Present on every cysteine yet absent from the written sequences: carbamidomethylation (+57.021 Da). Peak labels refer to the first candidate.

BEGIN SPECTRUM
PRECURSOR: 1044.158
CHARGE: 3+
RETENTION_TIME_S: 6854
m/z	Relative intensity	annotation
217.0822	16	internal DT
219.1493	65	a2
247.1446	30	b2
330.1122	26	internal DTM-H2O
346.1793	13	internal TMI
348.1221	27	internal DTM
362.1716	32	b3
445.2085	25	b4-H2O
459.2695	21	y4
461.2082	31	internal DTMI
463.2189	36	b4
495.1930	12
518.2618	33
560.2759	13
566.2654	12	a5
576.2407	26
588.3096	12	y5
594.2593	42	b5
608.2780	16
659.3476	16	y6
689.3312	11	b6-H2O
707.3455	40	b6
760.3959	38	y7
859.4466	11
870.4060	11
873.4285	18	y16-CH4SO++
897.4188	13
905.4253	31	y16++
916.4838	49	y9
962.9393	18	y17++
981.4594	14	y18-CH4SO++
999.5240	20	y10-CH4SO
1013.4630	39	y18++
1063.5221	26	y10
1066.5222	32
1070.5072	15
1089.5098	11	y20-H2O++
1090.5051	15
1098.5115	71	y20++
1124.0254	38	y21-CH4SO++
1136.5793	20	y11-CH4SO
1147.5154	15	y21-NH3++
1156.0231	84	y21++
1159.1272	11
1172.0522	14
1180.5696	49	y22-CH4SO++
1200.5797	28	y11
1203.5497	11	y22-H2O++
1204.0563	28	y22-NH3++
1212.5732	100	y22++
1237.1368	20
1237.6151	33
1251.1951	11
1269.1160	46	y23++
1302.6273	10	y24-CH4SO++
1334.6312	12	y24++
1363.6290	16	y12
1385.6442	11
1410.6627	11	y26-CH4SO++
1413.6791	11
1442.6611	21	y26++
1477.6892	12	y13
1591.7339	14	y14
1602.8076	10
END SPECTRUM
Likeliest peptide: FVDTMIIDGLTDAFNNYHM[Oxidation]GVTAENVAR
Certainty: almost certain, 99%
Monoisotopic mass: 3129.4536 Da
Measured neutral mass: 3129.452 Da

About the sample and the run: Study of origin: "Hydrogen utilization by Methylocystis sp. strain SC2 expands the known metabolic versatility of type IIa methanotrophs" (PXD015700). Source species: Methylocystis hydrogenophila. Digestion of the proteins employed trypsin. The peptides were measured on Q Exactive.